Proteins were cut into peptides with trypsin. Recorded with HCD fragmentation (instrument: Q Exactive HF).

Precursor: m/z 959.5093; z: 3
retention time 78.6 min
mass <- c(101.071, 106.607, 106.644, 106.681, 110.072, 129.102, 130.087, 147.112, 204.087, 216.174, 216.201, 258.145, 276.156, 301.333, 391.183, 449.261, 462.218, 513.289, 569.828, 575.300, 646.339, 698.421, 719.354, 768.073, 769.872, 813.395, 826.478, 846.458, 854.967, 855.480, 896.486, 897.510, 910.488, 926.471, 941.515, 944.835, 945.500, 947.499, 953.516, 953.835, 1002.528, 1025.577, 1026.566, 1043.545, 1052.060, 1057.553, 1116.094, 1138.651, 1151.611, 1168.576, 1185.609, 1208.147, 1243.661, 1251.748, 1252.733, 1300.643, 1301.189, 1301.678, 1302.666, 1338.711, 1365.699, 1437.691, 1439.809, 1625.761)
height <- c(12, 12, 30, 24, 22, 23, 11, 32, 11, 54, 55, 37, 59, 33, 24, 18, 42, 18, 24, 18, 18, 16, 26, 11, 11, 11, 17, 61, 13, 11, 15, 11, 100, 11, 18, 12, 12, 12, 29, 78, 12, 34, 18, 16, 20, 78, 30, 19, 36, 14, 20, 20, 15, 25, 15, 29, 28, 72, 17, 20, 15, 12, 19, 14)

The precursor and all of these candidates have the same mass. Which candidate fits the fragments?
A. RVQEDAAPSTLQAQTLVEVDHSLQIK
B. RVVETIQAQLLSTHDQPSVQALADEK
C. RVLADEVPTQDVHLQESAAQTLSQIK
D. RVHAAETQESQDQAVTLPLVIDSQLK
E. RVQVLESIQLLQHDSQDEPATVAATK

RVVETIQAQLLSTHDQPSVQALADEK, choice B.

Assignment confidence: 99%
Peak assignments: 101.071: Q immonium, 110.072: H immonium, 129.102: y1-18, 130.087: y1-17, 147.112: y1, 258.145: y2-18, 276.156: y2, 391.183: y3, 449.261: b8(2+), 462.218: y4, 513.289: b9(2+), 569.828: b10(2+), 575.300: y5, 646.339: y6, 698.421: b6, 719.354: y13(2+), 769.872: y14(2+), 813.395: y15(2+), 826.478: b7, 846.458: b15(2+), 897.510: b8, 910.488: b16(2+), 926.471: y17(2+), 953.516: prec-18(3+), 953.835: prec-17(3+), 1002.528: b18(2+), 1025.577: b9, 1043.545: b19-17(2+), 1052.060: b19(2+), 1057.553: y10, 1116.094: b20(2+), 1138.651: b10, 1151.611: b21(2+), 1168.576: y11-17, 1185.609: y11, 1208.147: b22(2+), 1243.661: b23(2+), 1251.748: b11, 1300.643: y12, 1301.189: b24(2+), 1302.666: y24-17(2+), 1365.699: b25(2+), 1437.691: y13, 1439.809: b13, 1625.761: y15